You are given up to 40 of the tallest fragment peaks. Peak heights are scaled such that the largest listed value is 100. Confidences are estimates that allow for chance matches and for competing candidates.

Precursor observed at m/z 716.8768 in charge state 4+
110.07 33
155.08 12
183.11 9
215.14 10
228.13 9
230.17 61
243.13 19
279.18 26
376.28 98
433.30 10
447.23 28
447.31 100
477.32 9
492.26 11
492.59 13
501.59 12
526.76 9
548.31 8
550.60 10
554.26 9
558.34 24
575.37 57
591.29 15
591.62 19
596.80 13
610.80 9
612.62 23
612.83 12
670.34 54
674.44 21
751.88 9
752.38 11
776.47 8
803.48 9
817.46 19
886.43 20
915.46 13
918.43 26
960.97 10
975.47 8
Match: (tmt)-RGATELTHEDYM(ox)EGILEVQAK(tmt)
Reliability: firm, 99%
Formula: C118[13C]8H204N30[15N]2O41S
Monoisotopic mass: 2863.4792 Da
Bonds covered: 11 of 20
Species: Mus musculus
Measured neutral mass: 2863.478 Da
Residues whose order the peaks leave open: R1-H8, E13-G14
Identified fragments: Imm-H (110.07); internal LT (215.14); internal VQ (228.13); intact tag (230.17); internal EL (243.13); y1 (376.28); b10^3 (447.23); y2 (447.31); b11^3 (501.59); b8^2 (548.31); b12^3 (550.60); y3-NH3 (558.34); y3 (575.37); b14^3 (612.62); b9^2 (612.83); b10^2 (670.34); y4 (674.44); b11^2 (751.88); b11^2 isotope (752.38); y5 (803.48); b14^2 (918.43)

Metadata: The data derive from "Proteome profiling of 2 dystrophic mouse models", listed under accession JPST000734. Sample: Mus musculus. Experimental condition: strain: C57BL/6 background; material: tibialis anterior muscle; health: mixed: healthy and Duchenne muscular dystrophy models; time: 16 weeks of age; multiplexed genotypes: wild type, mdx, mdx52 (3 mice each); fraction: IEF fraction 55. The protease here was trypsin. Instrument = Q Exactive; fragmentation = HCD.